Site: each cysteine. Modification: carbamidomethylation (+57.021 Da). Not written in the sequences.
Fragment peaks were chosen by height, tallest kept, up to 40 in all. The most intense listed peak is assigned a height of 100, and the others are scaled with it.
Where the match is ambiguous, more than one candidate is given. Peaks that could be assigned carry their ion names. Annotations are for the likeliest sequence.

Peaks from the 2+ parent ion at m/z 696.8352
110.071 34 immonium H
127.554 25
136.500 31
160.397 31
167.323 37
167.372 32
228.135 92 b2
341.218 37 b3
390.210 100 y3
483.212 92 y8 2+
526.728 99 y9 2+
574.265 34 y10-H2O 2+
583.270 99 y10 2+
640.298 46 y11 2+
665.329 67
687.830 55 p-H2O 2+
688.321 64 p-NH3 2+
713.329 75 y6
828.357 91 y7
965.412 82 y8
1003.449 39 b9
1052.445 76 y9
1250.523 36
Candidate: LNLSHDAHDSQR
Est. probability: 99%
Alternative assignments: n/a
Calculated monoisotopic mass: 1391.6542 Da | Precursor error: +1.2 ppm | Matched intensity: 81% | Bond coverage: 7 of 11 | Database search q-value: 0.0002 | Source protein: Pyruvate kinase (pyk, A0A9E4N6D8) | Observed mass: 1391.656 Da | Order not fixed by the main ion series: A7-D9, S10-R12

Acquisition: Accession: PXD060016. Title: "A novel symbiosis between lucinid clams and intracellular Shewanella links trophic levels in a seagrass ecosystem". Metaproteomic study of gill tissue from the lucinid clam Loripes orbiculatus collected in intertidal seagrass meadows at two sites, characterising the sulfur-oxidizing symbiont and a novel intracellular Shewanella symbiont. Twenty specimens (10 per site) were analysed. Recorded for this sample: organism: Loripes orbiculatus with symbionts (Candidatus Thiodiazotropha taylori, Shewanella sp.); material: gill tissue; setting: intertidal seagrass sediment. Digested with trypsin. The peptide ions were fragmented by HCD; the mass spectrometer was Q Exactive HF.